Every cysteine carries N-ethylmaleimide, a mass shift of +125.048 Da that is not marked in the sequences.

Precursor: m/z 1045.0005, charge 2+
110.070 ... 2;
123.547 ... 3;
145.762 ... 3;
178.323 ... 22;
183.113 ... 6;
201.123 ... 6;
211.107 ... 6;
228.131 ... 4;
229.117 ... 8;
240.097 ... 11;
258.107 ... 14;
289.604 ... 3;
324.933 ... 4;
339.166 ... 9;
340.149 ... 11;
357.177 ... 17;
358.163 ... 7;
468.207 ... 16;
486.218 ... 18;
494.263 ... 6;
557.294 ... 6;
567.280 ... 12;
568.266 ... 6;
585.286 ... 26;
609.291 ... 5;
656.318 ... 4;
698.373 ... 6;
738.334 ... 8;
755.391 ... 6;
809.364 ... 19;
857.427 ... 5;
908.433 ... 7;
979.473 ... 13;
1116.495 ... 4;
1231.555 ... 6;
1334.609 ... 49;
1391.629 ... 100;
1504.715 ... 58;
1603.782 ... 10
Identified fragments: a(2) 201.12 | b(2)-H2O 211.11 | b(2) 229.12 | internal-EQ-H2O 240.10 | internal-EQ 258.11 | internal-VEQ-H2O 339.17 | b(3)-H2O 340.15 | internal-VEQ 357.18 | b(3) 358.16 | b(4)-H2O 468.21 | b(4) 486.22 | y(4) 494.26 | a(5) 557.29 | b(5)-H2O 567.28 | b(5)-NH3 568.27 | b(5) 585.29 | y(5) 609.29 | b(6) 698.37 | y(6) 738.33 | b(7) 755.39 | y(7) 809.36 | y(16)-H2O(2+) 857.43 | y(8) 908.43 | y(9) 979.47 | y(12) 1334.61 | y(13) 1391.63 | y(14) 1504.72 | y(15) 1603.78
Best hit: EVEQVLGPEEAVAEDEFAK
Chance of being right: 0.99
Chemical formula: C91H141N21O35 | Calculated mass: 2087.9899 Da | Explained intensity: 88% | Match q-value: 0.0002 | Residues whose order the peaks leave open: E1-V2, P8-E10, E16-K19

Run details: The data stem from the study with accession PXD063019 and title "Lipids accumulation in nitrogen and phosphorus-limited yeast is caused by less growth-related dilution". Organisms in this study: Yarrowia lipolytica and Rhodotorula toruloides. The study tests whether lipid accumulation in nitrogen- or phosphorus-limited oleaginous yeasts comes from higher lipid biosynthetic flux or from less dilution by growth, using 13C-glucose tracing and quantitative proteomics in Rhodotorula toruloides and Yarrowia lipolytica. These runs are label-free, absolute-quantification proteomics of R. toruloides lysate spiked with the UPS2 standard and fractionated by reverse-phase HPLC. Proteins were subjected to digestion with trypsin. Ion dissociation was performed by HCD.